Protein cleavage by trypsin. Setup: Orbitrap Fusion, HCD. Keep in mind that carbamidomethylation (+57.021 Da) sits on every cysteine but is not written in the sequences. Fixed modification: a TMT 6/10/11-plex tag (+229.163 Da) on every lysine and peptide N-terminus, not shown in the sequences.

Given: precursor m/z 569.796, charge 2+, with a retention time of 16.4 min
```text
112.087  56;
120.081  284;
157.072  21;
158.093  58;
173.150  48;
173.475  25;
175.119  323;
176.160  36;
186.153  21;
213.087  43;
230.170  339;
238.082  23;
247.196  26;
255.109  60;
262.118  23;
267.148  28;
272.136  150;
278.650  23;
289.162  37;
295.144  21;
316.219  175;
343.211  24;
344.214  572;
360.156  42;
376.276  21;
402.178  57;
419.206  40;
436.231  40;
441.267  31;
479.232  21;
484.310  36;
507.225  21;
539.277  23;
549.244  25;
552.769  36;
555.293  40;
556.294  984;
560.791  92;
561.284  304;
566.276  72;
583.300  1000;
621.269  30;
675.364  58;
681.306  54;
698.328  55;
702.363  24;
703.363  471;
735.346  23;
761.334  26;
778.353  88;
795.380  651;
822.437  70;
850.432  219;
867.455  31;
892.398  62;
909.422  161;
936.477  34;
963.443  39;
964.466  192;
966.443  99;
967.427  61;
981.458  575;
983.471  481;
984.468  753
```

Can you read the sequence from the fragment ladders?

At charge 2+, a precursor m/z of 569.796 gives a neutral mass of 1137.577 Da.

y series, read from the C-terminus, starting from water plus a proton (19.018):
y1 175.119: +156.101 = R
y2 289.162: +114.043 = N
y3 436.231: +147.069 = F
y4 583.300: +147.069 = F
y5 698.328: +115.028 = D
y6 795.380: +97.052 = P
From: last y ion; to: whole peptide (MH+); difference: 343.20 = N with the terminal +229.16

b series | from N-terminus | start H+ (1.007):
b1 344.214: +343.207 = N with the terminal +229.16
b2 441.267: +97.053 = P
b3 556.294: +115.027 = D
b4 703.363: +147.069 = F
b5 850.432: +147.069 = F
b6 964.466: +114.034 = N
From the end of the b ladder to the whole peptide (MH+, less water): 156.11 = R

We match the spectrum to NPDFFNR, calculated mass 1137.577 Da.

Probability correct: 0.99
Peak labels:
175.119  y1
289.162  y2
436.231  y3
583.300  y4
698.328  y5
795.380  y6
344.214  b1
441.267  b2
556.294  b3
703.363  b4
850.432  b5
964.466  b6
158.093  y1-NH3
272.136  y2-NH3
419.206  y3-NH3
566.276  y4-NH3
681.306  y5-NH3
778.353  y6-NH3
316.219  a1
675.364  a4
822.437  a5
936.477  a6
560.791  precursor-H2O^2
561.284  precursor-NH3^2
213.087  PD internal
262.118  FN internal
267.148  FF-CO internal
295.144  FF internal
360.156  PDF internal
507.225  PDFF internal
621.269  PDFFN internal
112.087  R-NH3 immonium
120.081  F immonium
230.170  cleaved tag